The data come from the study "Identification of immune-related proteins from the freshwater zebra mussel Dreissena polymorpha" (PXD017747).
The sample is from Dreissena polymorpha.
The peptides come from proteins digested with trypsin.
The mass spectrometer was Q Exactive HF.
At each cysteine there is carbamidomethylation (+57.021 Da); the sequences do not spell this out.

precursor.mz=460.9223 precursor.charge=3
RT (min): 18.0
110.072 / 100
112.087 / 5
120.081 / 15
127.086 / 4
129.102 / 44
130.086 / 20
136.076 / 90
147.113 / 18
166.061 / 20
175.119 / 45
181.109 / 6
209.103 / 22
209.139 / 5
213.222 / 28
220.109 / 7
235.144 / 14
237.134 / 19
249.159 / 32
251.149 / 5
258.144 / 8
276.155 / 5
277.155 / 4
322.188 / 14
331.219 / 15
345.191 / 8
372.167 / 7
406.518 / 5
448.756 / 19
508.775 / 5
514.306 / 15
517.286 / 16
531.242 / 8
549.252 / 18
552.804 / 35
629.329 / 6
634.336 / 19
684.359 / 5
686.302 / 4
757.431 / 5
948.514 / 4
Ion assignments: 175.119 y1 +R, 331.219 y2 +R, 684.359 y5 +HTD, 448.756 y7²⁺ +LV, 517.286 y8²⁺ +H, 345.191 y8³⁺, 552.804 y9²⁺ +A, 634.336 y10²⁺ +Y, 277.155 b2 +IY, 508.775 y8-NH3²⁺, 249.159 a2, 181.109 int. AH-CO, 209.103 int. AH, 209.139 int. VH-CO, 237.134 int. VH, 251.149 int. HL, 322.188 int. AHL, 372.167 int. YAH, 110.072 H immonium, 112.087 R-NH3 immonium, 136.076 Y immonium
Peptide: IYAHLVHTDRR (confident)
Mods: none; Chemical formula: C61H97N21O16; Precursor error: +2.1 ppm; Bonds covered: 7 of 10; Protein's organism: Dreissena polymorpha